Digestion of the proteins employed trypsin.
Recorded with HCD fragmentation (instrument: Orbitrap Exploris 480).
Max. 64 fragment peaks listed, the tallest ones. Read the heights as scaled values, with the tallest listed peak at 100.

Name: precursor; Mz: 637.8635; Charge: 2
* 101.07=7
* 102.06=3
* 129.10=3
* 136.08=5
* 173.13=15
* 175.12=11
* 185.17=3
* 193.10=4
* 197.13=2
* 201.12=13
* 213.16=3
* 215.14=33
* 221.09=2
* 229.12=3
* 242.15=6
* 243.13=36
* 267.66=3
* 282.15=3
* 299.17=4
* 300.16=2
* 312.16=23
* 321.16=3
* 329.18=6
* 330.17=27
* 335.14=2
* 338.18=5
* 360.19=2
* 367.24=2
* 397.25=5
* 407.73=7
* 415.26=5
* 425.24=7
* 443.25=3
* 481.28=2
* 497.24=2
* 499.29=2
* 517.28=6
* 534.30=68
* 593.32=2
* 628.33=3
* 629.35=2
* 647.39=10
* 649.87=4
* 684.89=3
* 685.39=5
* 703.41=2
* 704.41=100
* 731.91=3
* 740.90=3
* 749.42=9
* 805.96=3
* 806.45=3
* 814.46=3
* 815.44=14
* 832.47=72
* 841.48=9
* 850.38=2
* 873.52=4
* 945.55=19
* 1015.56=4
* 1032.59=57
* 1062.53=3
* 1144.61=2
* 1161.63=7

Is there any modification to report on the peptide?
The answer is no.

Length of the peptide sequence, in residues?
Number of residues: 11.

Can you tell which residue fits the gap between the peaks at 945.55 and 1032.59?
The difference is 87.04, which corresponds to serine (S), residue mass 87.03.

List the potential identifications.
LESLQGLPVYR
Reliability: 99%

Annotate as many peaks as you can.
{"175.12": "y(1)", "338.18": "y(2)", "534.30": "y(4)", "647.39": "y(5)", "704.41": "y(6)", "832.47": "y(7)", "945.55": "y(8)", "1032.59": "y(9)", "1161.63": "y(10)", "243.13": "b(2)", "330.17": "b(3)", "443.25": "b(4)", "628.33": "b(6)", "321.16": "y(2)-17", "517.28": "y(4)-17", "815.44": "y(7)-17", "1015.56": "y(9)-17", "1144.61": "y(10)-17", "312.16": "b(3)-18", "425.24": "b(4)-18", "215.14": "a(2)", "415.26": "a(4)", "629.35": "p-17^2+", "173.13": "internal SL-28", "197.13": "internal PV", "201.12": "internal SL", "242.15": "internal LQ", "299.17": "internal LQG", "329.18": "internal SLQ", "360.19": "internal PVY", "101.07": "Imm-Q", "102.06": "Imm-E", "136.08": "Imm-Y"}

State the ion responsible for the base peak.
That's y(6) at m/z 704.41, in other words the last 6 residues (GLPVYR), charge 1+.